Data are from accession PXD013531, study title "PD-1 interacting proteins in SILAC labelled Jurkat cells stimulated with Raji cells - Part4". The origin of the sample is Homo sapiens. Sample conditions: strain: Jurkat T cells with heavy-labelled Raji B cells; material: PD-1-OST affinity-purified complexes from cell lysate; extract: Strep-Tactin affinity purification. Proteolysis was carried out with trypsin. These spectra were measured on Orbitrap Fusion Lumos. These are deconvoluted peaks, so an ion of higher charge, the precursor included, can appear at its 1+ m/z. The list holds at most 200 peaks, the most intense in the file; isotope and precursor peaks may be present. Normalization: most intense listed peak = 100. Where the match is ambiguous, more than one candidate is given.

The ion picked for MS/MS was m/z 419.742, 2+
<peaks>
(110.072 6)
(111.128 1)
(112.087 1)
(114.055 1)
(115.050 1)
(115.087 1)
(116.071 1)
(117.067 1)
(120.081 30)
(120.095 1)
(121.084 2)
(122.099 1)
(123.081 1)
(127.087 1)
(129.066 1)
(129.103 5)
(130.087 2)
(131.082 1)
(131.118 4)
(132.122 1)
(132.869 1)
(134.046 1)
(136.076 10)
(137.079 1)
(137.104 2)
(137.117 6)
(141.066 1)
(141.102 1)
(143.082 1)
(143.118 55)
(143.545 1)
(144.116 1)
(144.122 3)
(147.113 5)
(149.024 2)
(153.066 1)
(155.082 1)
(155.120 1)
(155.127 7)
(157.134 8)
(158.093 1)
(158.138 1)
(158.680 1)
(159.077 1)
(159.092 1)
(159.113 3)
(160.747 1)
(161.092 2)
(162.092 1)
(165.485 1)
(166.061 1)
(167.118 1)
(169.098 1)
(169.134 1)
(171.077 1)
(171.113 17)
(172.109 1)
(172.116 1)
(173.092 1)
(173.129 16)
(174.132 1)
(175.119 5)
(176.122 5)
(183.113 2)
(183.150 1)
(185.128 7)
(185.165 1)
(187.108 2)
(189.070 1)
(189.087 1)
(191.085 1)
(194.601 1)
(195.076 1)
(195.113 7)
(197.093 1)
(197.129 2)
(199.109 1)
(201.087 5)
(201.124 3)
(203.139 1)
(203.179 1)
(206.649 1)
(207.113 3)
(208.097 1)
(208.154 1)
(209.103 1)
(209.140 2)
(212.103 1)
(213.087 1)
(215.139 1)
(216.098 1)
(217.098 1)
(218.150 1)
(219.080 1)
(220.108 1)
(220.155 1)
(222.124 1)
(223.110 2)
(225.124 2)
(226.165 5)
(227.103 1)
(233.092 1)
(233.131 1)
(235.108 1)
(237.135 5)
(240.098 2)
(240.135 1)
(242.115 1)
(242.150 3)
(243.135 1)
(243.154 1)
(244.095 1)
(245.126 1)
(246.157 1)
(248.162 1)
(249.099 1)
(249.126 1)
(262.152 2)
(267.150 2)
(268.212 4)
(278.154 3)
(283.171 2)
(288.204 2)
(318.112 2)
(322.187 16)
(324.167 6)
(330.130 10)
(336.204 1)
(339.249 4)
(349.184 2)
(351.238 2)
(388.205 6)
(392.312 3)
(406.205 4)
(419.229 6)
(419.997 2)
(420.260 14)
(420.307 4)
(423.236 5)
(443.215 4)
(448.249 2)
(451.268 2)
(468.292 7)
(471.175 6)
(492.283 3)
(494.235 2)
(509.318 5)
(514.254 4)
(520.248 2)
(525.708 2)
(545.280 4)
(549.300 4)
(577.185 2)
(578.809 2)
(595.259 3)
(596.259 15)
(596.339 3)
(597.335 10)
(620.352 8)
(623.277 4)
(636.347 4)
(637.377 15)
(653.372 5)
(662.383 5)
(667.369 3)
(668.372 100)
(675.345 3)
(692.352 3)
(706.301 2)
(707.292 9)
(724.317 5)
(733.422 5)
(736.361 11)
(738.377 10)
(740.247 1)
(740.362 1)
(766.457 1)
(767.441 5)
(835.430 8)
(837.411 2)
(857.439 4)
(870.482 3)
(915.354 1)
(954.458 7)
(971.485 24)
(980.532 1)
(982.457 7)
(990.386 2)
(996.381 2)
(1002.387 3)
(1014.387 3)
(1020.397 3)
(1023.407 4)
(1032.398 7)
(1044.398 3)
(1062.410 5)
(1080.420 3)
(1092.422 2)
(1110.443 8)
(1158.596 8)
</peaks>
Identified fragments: {"137.12": "y_1-18", "143.12": "a_2", "144.12": "a_2 isotope", "155.13": "y_1", "171.11": "b_2", "172.12": "b_2 isotope", "208.15": "y_2-18", "209.14": "y_2-17", "226.17": "y_2", "242.15": "b_3", "243.15": "b_3 isotope", "330.13": "int(AEE)", "339.25": "y_3", "443.22": "int(AEEL)", "451.27": "y_4-17", "468.29": "y_4", "597.34": "y_5", "668.37": "y_6", "767.44": "y_7"}
Matches: {"AVAEELAK[Label:13C(6)15N(2)]": 0.99}
Modified residues: a heavy SILAC label on K8 | Elemental formula: C30[13C]6H63N7[15N]2O13 | Backbone bonds with an ion: 7 of 7 | Protein match: FAST kinase domain-containing protein 4 (TBRG4, Q969Z0) | Taxon: Homo sapiens | Neutral mass: 837.469 Da | Order not shown by the fragments: none